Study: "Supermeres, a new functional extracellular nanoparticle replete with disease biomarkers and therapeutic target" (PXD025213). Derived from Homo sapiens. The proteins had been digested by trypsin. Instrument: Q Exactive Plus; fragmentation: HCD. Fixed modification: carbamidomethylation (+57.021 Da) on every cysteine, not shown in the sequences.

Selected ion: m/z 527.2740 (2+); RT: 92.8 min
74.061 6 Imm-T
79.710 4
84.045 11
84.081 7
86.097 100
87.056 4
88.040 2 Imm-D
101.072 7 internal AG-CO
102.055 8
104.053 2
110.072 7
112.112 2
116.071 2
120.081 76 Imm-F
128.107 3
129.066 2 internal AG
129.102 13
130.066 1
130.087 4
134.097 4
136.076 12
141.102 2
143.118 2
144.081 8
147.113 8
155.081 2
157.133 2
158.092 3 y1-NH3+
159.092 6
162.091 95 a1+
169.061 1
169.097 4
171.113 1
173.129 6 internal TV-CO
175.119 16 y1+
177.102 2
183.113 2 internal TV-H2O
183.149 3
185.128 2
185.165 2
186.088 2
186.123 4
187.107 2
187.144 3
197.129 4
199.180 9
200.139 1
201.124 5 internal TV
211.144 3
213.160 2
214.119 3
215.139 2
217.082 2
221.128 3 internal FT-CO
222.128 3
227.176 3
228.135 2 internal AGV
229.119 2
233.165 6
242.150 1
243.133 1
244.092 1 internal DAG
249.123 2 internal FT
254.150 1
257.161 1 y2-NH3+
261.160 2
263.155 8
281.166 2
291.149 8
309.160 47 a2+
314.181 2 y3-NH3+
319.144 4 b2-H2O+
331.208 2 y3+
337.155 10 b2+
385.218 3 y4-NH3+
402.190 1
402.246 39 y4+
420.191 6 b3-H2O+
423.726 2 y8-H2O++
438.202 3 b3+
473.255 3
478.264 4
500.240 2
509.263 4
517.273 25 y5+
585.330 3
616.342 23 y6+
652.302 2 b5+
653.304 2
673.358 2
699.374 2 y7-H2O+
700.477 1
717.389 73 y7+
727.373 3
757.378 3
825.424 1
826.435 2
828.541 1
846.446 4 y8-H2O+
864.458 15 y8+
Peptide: (+42.01)-FFTVDAGVR (prob. 0.85)
Chemical formula: C49H72N12O14
Mass error: +4.1 ppm
Intensity explained: 59%
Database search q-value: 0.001
Protein's organism: Homo sapiens
Order not fixed by the main ion series: G7-V8